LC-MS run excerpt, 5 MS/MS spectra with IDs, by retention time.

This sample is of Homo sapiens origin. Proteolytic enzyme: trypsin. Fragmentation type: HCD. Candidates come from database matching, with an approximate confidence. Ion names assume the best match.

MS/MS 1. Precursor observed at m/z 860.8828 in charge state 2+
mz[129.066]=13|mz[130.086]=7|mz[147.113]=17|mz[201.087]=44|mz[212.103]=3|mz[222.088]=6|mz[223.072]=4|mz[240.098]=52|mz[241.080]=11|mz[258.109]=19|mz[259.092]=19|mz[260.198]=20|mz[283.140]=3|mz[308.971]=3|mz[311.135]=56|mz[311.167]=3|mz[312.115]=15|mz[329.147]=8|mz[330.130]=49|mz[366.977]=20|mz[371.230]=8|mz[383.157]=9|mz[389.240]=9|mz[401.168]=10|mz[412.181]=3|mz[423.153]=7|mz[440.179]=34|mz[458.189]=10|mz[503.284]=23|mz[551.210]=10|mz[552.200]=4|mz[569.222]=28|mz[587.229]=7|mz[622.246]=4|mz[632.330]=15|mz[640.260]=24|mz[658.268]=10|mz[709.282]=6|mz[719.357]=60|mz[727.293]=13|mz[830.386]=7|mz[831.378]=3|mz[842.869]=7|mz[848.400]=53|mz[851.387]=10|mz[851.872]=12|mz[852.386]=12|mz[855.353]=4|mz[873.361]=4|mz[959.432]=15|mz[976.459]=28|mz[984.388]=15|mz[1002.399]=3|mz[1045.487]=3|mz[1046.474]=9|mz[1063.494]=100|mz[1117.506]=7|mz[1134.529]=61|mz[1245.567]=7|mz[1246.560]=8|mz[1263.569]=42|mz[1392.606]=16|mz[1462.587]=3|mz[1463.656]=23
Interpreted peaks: 147.113 [y1 +K], 260.198 [y2 +L], 389.240 [y3 +E], 503.284 [y4 +N], 632.330 [y5 +E], 719.357 [y6 +S], 848.400 [y7 +E], 976.459 [y8 +Q], 1063.494 [y9 +S], 1134.529 [y10 +A], 1263.569 [y11 +E], 1392.606 [y12 +E], 1463.656 [y13 +A], 258.109 [b2 +Q(deam)Q], 329.147 [b3 +A], 458.189 [b4 +E], 587.229 [b5 +E], 658.268 [b6 +A], 873.361 [b8 +SQ], 1002.399 [b9 +E], 130.086 [y1-NH3], 371.230 [y3-H2O], 830.386 [y7-H2O], 831.378 [y7-NH3], 959.432 [y8-NH3], 1045.487 [y9-H2O], 1046.474 [y9-NH3], 1117.506 [y10-NH3], 1245.567 [y11-H2O], 240.098 [b2-H2O], 241.080 [b2-NH3], 311.135 [b3-H2O], 312.115 [b3-NH3], 440.179 [b4-H2O], 569.222 [b5-H2O], 640.260 [b6-H2O], 727.293 [b7-H2O], 855.353 [b8-H2O], 984.388 [b9-H2O], 851.872 [precursor-H2O^2], 201.087 [internal-AE], 259.092 [internal-EE], 330.130 [internal-AEE], 401.168 [internal-AEEA], 1246.560 [y11-H2O 13C]
Possible peptides: {"Q(deam)QAEEASQESENELK": 0.95}
Formula: C68H109N19O33
Precursor mass error: +4.4 ppm
Neutral mass: 1719.751 Da

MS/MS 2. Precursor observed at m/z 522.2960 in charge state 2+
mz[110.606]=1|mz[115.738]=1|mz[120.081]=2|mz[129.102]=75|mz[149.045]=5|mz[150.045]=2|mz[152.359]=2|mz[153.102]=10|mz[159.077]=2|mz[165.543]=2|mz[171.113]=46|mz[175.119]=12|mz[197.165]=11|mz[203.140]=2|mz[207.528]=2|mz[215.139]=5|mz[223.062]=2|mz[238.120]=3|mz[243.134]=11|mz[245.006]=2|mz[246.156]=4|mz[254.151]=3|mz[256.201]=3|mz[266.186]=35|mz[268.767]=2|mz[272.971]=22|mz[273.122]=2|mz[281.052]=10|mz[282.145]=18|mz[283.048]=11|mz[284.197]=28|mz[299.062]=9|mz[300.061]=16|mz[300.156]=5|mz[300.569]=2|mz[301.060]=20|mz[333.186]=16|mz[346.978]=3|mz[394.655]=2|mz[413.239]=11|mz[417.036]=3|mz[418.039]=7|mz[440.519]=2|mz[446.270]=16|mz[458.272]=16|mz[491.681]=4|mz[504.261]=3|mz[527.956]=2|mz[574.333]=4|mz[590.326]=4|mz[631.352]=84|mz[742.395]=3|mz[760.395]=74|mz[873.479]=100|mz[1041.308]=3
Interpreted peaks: 175.119 [y1 +R], 246.156 [y2 +A], 333.186 [y3 +S], 446.270 [y4 +I], 574.333 [y5 +Q], 631.352 [y6 +G], 760.395 [y7 +E], 873.479 [y8 +L], 171.113 [b1 +(ac)-K], 284.197 [b2 +L], 413.239 [b3 +E], 266.186 [b2-H2O], 256.201 [a2], 159.077 [internal-SA], 215.139 [internal-LE-CO], 243.134 [internal-LE], 282.145 [internal-LEG-H2O], 300.156 [internal-LEG]
Possible peptides: {"(ac)-KLEGQISAR": 0.99}
Formula: C44H78N14O15
Precursor mass error: +0.3 ppm
Neutral mass: 1042.577 Da

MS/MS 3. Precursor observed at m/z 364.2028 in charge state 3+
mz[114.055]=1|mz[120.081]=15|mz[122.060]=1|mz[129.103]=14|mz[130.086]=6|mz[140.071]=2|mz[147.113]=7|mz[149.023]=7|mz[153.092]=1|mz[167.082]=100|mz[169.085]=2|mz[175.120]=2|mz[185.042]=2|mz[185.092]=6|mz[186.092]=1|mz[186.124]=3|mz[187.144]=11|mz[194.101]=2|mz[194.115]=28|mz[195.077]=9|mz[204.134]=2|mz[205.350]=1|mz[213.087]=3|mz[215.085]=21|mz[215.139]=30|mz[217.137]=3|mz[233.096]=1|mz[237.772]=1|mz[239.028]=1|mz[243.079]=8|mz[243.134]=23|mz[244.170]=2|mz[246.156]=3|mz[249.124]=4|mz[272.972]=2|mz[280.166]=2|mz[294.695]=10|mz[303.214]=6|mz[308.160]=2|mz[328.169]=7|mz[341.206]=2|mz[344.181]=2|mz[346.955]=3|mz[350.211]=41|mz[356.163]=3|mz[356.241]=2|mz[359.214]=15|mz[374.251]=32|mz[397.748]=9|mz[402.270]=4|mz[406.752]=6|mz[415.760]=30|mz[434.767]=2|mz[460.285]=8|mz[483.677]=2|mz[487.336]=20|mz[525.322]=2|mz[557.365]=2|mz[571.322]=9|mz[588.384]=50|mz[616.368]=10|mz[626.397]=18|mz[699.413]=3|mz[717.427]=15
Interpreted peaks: 147.113 [y1 +K], 303.214 [y2 +R], 374.251 [y3 +A], 487.336 [y4 +L], 244.170 [y4^2], 588.384 [y5 +T], 294.695 [y5^2], 717.427 [y6 +E], 359.214 [y6^2], 415.760 [y7^2 +I], 129.103 [y1-H2O], 130.086 [y1-NH3], 356.241 [y3-H2O], 699.413 [y6-H2O], 350.211 [y6-H2O^2], 406.752 [y7-H2O^2], 243.079 [b2-H2O], 356.163 [b3-H2O], 233.096 [a2], 344.181 [internal-IET]
Possible peptides: {"EMIETLARK": 0.99}
Formula: C46H83N13O15S
Precursor mass error: +1.2 ppm
Neutral mass: 1089.587 Da

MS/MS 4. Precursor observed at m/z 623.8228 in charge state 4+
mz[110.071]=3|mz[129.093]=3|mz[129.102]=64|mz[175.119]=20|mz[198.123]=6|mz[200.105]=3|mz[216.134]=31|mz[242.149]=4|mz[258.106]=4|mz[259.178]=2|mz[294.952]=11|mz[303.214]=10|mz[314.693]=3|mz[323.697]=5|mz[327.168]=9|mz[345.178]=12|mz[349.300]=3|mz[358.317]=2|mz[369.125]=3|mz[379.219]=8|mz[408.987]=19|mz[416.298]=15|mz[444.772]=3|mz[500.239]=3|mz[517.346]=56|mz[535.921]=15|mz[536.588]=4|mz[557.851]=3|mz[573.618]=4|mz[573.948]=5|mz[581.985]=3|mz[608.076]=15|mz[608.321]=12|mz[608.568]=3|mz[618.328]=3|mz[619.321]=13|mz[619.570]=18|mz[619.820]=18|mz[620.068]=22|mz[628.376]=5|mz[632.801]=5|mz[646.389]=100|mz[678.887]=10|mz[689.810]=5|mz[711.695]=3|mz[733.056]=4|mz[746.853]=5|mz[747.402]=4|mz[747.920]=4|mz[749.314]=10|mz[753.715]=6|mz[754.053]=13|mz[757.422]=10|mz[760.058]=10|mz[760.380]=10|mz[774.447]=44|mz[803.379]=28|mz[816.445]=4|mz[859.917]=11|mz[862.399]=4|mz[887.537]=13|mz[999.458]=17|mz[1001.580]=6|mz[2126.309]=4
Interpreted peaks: 175.119 [y1 +R], 303.214 [y2 +K], 416.298 [y3 +L], 517.346 [y4 +T], 259.178 [y4^2], 646.389 [y5 +E], 323.697 [y5^2], 774.447 [y6 +Q], 887.537 [y7 +L], 1001.580 [y8 +N], 678.887 [y11^2 +QNL], 581.985 [y14^3 +LHH], 216.134 [b2 +SK], 345.178 [b3 +E], 749.314 [b6 +QM(ox)E], 862.399 [b7 +L], 999.458 [b8 +H], 500.239 [b8^2], 689.810 [b11^2 +HQN], 803.379 [b13^2 +LN], 535.921 [b13^3], 859.917 [b14^2 +L], 573.618 [b14^3], 628.376 [y5-H2O], 314.693 [y5-H2O^2], 757.422 [y6-NH3], 379.219 [y6-NH3^2], 198.123 [b2-H2O], 327.168 [b3-H2O], 619.321 [precursor-H2O^4], 619.570 [precursor-NH3^4], 242.149 [internal-LQ], 258.106 [internal-EQ], 110.071 [imm(H)], 573.948 [b14^3 13C], 619.820 [precursor-NH3^4 13C], 620.068 [precursor-NH3^4 13C2]
Possible peptides: {"SKEQM(ox)ELHHQNLNLQETLKR": 0.98}
Formula: C104H174N34O35S
Precursor mass error: +0.8 ppm
Neutral mass: 2491.262 Da

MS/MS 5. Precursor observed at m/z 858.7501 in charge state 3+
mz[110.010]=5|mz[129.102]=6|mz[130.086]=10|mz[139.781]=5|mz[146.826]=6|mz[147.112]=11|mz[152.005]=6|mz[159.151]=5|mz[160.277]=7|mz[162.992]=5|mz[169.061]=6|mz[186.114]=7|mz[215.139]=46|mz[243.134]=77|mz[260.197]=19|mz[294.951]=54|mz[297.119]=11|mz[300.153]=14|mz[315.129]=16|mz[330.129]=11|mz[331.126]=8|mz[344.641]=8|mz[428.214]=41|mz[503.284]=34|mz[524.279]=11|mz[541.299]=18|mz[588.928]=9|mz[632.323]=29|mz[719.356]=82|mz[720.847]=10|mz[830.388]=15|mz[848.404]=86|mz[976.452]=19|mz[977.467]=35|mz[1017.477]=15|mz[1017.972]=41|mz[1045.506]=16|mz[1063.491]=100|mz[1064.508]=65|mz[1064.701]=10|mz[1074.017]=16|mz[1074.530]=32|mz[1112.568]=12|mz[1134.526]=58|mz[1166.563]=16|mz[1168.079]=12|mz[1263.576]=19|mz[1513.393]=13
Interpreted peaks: 147.112 [y1 +K], 260.197 [y2 +L], 503.284 [y4 +NE], 632.323 [y5 +E], 719.356 [y6 +S], 848.404 [y7 +E], 976.452 [y8 +Q], 1063.491 [y9 +S], 1134.526 [y10 +A], 1263.576 [y11 +E], 1017.477 [y18^2], 1074.017 [y19^2 +I], 1166.563 [y21^2 +GQ], 243.134 [b2 +LE], 300.153 [b3 +G], 428.214 [b4 +Q], 541.299 [b5 +I], 720.847 [b13^2], 129.102 [y1-H2O], 130.086 [y1-NH3], 830.388 [y7-H2O], 524.279 [b5-NH3], 215.139 [a2], 297.119 [internal-EGQ-H2O], 315.129 [internal-EGQ], 330.129 [internal-AEE], 331.126 [internal-SEN]
Possible peptides: {"LEGQISARQQAEEASQESENELK": 0.99}
Formula: C104H172N32O44
Precursor mass error: +3.1 ppm
Neutral mass: 2573.228 Da